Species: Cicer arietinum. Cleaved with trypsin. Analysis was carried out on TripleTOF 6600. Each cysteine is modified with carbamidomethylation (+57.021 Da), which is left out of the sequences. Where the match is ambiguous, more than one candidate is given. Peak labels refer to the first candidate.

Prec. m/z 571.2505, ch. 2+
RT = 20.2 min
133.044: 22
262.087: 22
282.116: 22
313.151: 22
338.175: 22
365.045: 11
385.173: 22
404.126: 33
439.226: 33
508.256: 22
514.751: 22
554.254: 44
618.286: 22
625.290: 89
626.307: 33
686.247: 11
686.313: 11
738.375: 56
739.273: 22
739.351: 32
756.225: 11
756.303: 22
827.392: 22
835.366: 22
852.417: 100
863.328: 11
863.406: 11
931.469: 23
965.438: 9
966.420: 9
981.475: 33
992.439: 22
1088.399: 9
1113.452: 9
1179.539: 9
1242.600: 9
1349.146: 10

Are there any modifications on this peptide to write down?
Modifications to report: none.

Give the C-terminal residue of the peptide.
The residue is arginine (R).

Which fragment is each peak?
y3 439.23; y4 554.25; y5 625.29; y5(2+) 313.15; y6 738.38; y7 852.42; y8 981.48; b3 404.13; b6-NH3 686.25; a1 133.04; a2 262.09

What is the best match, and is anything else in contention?
CENLADTYR
How sure: very strong, 99%
Next best: none